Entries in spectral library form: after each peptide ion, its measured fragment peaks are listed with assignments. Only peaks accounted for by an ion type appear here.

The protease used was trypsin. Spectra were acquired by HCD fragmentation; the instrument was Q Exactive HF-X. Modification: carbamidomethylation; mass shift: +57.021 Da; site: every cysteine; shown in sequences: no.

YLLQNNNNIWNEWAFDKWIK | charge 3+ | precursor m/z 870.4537
101.073 87 imm(Q)
120.083 191 imm(F)
129.104 219 y1-H2O
130.088 153 y1-NH3
136.078 639 imm(Y)
147.115 403 y1
159.094 409 imm(W)
199.183 184 LL-CO internal
227.178 109 LL internal
242.153 214 LQ internal
249.163 999 a2
260.200 175 y2
277.159 880 b2
446.283 119 y3
574.383 129 y4
761.885 84 y11++
836.482 123 y6
907.518 202 y7
974.493 147 b8
989.492 100 y15++
1037.994 86 y16-NH3++
1046.517 285 y16++
1093.584 240 y8
1102.040 201 y17-NH3++
1110.545 120 y17++
1167.107 210 y18++
1336.694 157 y10
1522.772 155 y11
ID confidence: 90%

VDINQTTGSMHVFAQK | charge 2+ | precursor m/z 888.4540
101.073 102 imm(Q)
129.104 203 y1-H2O
130.088 123 y1-NH3
147.115 300 y1
215.105 325 b2
228.138 259 IN internal
243.112 369 NQ internal
257.164 151 y2-H2O
258.147 191 y2-NH3
275.175 256 y2
328.192 285 b3
343.167 124 DIN internal
344.162 86 NQT internal
346.213 477 y3
356.198 135 INQ internal
442.237 298 b4
471.223 88 DINQ internal
493.284 853 y4
570.296 239 b5
592.354 296 y5
653.333 87 b6-H2O
654.325 76 b6-NH3
659.324 240 y12-NH3++
667.839 97 y12++
671.345 95 b6
707.341 153 b13-NH3++
715.858 93 y13-H2O++
716.350 132 y13-NH3++
724.861 412 y13++
729.413 321 y6
772.888 118 y14-NH3++
781.405 342 y14++
838.922 97 y15++
860.460 168 y7
879.447 148 precursor-H2O++
879.943 306 precursor-NH3++
947.485 160 y8
1004.511 596 y9
1105.561 890 y10
1184.551 182 b11
1188.594 79 y11-H2O
1206.610 999 y11
1283.623 176 b12
1317.647 194 y12-NH3
1334.668 196 y12
1430.693 138 b13
1448.718 164 y13
ID confidence: 99%

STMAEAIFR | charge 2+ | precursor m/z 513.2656
104.055 602 imm(M)
120.083 250 imm(F)
161.094 325 a2
171.079 124 b2-H2O
175.121 153 y1
189.090 346 b2
302.121 269 b3-H2O
320.133 79 b3
322.192 128 y2
435.277 118 y3
504.261 79 precursor-H2O++
506.316 417 y4
635.360 598 y5
706.398 999 y6
837.440 746 y7
ID confidence: 99%

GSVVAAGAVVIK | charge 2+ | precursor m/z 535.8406
129.104 419 y1-H2O
130.088 346 y1-NH3
147.115 632 y1
226.122 993 b3-H2O
244.133 481 b3
260.200 161 y2
343.202 156 b4
359.270 200 y3
586.401 363 y6
657.440 548 y7
728.477 999 y8
827.549 417 y9
ID confidence: 99%